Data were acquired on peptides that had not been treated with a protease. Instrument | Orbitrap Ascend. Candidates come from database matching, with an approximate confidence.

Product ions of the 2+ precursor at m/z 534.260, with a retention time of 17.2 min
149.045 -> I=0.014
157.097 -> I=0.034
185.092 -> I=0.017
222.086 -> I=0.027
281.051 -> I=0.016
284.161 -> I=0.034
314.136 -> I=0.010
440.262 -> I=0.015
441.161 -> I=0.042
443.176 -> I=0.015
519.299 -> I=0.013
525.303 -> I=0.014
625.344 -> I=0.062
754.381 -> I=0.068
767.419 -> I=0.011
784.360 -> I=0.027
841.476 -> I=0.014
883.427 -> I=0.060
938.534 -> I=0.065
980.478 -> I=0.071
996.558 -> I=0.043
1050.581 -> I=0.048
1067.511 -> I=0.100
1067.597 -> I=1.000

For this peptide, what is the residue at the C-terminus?
A, that is, alanine.

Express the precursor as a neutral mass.
Result 1066.505 Da; calc: (m/z − 1.00728) × 2.

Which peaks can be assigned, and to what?
a2 = 157.097, b2 = 185.092, y3 = 284.161, b3 = 314.136, y4 = 440.262, b4 = 443.176, y6 = 625.344, y7 = 754.381, b7 = 784.360, y8 = 883.427, y9 = 980.478, precursor = 1067.511

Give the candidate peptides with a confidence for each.
SPEEGQRPPA
Probability correct: 0.99

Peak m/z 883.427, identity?
Assignment for m/z 883.427: y8, i.e. the last 8 residues (EEGQRPPA), charge 1+.